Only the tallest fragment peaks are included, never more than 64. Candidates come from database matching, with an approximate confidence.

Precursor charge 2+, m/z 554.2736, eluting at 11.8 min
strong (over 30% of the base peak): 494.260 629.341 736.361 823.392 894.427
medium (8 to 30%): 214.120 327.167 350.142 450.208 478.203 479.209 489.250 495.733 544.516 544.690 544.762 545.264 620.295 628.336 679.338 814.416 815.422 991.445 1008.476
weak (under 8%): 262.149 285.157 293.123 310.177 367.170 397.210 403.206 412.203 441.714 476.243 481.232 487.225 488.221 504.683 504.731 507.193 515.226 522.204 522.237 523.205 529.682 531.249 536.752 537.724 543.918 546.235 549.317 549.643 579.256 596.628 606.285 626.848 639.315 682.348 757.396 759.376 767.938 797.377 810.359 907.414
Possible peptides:
1. VNASGGQPSYK: 0.99
Mods: none
Formula: C47H74N14O17
Theoretical neutral mass: 1106.5356 Da
Share of listed intensity explained: 55%
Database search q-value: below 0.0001
Observed mass: 1106.533 Da
Order not fixed by the main ion series: G6-Q7, Y10-K11
Explained peaks:
b2: 214.12
b3: 285.16
y2: 310.18
y3: 397.21
y8 2+: 412.20
y4-H2O: 476.24
y4: 494.26
y10-H2O 2+: 495.73
y10 2+: 504.73
p-H2O 2+: 545.26
y6: 679.34
y7: 736.36
y8: 823.39
y9: 894.43
y10-NH3: 991.45
y10: 1008.48

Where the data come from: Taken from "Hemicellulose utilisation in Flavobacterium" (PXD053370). Material from Flavobacterium sp. F52 was analysed. Cultures harvested at mid-late growth, lysed by boiling in LDS buffer, single SDS-PAGE gel band excised, reduced/alkylated, trypsin digested; nanoLC-ESI-MS/MS on Orbitrap Fusion, 60 min gradient, 25 cm column; MaxQuant LFQ. For digestion, trypsin was used. The peptides were measured on Orbitrap Fusion.